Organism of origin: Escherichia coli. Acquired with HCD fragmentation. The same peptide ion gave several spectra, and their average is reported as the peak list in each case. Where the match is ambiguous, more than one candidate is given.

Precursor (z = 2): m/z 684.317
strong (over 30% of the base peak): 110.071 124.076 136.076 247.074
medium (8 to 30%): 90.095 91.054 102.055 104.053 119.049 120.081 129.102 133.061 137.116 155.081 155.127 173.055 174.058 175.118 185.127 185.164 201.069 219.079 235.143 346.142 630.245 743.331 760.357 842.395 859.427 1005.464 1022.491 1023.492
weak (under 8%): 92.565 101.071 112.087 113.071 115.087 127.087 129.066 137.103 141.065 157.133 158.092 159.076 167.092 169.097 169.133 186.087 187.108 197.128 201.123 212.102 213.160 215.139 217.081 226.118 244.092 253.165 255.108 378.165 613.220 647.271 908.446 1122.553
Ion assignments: immonium E at 102.055, immonium M at 104.053, immonium R-NH3 at 112.087, y1 at 133.061, immonium Y at 136.076, y2-NH3 at 173.055, VI-CO internal at 185.164, VI internal at 213.160, a2 at 219.079, GEG internal at 244.092, b2 at 247.074, b3 at 346.142, DVY internal at 378.165, y6-NH3 at 630.245, y6 at 647.271, y7-NH3 at 743.331, y7 at 760.357, y8-NH3 at 842.395, y8 at 859.427, y9-NH3 at 1005.464, y9 at 1022.491, y9 isotope at 1023.492
Peptide call: MDVYVIRDGEGN
Assignment confidence: very strong
Lower-ranked matches: -
Formula: C57H90N16O21S; Matched intensity: 51%; Cleavages seen: 6 of 11; From protein: TraK lipoprotein (traK, P41066); Location: 231-242; Species: Escherichia coli